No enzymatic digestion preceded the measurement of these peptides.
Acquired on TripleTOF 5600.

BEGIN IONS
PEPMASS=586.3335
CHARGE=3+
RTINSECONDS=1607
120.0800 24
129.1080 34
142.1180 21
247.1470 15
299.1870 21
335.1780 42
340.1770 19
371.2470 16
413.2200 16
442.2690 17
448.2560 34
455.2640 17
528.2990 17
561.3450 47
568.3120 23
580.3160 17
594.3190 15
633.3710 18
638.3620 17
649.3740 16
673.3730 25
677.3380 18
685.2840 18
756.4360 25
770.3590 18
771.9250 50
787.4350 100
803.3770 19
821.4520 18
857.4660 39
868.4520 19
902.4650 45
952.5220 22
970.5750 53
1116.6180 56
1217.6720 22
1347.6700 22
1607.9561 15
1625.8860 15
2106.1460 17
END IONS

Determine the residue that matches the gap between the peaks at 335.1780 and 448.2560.
It works out to 113.0780, which fits leucine or isoleucine (L/I) (residue mass 113.0841).

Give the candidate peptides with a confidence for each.
ITNIAKTIDPELLGKM (prob. 0.99)

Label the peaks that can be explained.
335.1780 (y3), 442.2690 (b4), 448.2560 (y4), 561.3450 (y5), 649.3740 (y12-H2O²⁺), 673.3730 (y6-NH3), 771.9250 (y14²⁺), 787.4350 (y7), 902.4650 (y8), 970.5750 (b9), 1116.6180 (y10), 1607.9561 (b15), 1625.8860 (y15-H2O)

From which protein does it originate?
N-acetylglucosamine-6-sulfatase (GNS, P15586), residues 488 to 503.

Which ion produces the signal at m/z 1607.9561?
You are looking at b15 at m/z 1607.9561, which corresponds to the first 15 residues (ITNIAKTIDPELLGK), charge 1+.

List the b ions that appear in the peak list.
b4, b9 and b15.